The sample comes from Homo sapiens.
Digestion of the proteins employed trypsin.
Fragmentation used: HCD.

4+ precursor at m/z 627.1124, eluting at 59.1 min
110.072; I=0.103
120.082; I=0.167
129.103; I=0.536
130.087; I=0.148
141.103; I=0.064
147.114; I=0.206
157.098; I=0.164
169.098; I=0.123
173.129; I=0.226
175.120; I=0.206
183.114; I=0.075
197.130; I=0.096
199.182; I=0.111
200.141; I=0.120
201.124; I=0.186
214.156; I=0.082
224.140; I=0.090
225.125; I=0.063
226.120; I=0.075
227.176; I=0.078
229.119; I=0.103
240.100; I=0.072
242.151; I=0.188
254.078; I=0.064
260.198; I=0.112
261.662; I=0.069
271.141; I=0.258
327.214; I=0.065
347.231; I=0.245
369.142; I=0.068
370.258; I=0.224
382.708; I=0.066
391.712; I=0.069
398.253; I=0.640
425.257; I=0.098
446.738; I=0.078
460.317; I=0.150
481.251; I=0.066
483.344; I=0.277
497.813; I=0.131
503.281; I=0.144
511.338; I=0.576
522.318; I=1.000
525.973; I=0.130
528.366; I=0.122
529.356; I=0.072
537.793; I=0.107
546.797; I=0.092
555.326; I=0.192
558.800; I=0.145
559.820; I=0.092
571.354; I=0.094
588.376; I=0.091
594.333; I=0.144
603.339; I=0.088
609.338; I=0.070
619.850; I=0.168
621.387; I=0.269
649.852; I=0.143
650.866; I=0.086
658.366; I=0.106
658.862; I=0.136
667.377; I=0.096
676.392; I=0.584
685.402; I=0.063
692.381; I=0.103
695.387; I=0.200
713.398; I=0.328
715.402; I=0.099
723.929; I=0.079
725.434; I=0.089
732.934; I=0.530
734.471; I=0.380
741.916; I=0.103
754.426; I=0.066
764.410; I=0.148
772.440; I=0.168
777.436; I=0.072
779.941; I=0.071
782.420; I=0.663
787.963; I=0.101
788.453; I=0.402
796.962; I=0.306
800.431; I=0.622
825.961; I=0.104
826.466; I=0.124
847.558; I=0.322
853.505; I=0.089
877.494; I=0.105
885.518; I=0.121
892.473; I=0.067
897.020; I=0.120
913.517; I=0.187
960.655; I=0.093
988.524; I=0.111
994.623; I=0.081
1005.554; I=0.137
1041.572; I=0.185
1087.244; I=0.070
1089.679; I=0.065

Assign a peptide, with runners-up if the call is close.
RLGALN[Deamidated]SSLQLLEDRLHQLSLK (near certain)

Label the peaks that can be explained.
110.072 H immonium, 129.103 y1-H2O, 130.087 y1-NH3, 147.114 y1, 173.129 internal SL-CO, 183.114 internal SL-H2O, 199.182 internal LL-CO, 201.124 internal SL, 214.156 internal LQ-CO, 227.176 internal LL, 229.119 internal LN[Deamidated], 242.151 internal LQ, 260.198 y2, 327.214 b3, 347.231 y3, 370.258 a4, 391.712 b8-H2O++, 398.253 b4, 460.317 y4, 483.344 a5, 497.813 y8++, 511.338 b5, 555.326 y9++, 571.354 y5-NH3, 588.376 y5, 594.333 b16+++, 609.338 b6-NH3, 619.850 y10++, 676.392 y11++, 685.402 a7, 695.387 b7-H2O, 713.398 b7, 723.929 y12-H2O++, 725.434 y6, 732.934 y12++, 772.440 a8, 782.420 b8-H2O, 787.963 y13-H2O++, 788.453 y13-NH3++, 796.962 y13++, 800.431 b8, 853.505 y14++, 885.518 a9, 897.020 y15++, 913.517 b9, 994.623 y8, 1041.572 b10

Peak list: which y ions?
y1, y2, y3, y4, y5, y6, y8, y9, y10, y11, y12, y13, y14 and y15.

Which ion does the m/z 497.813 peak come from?
m/z 497.813 is due to y8++, that is, the last 8 residues (RLHQLSLK), charge 2+.

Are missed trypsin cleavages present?
2, C-terminal to R1 and R15.

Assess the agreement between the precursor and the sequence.
Error +5.2 ppm vs. calculated m/z 627.1091.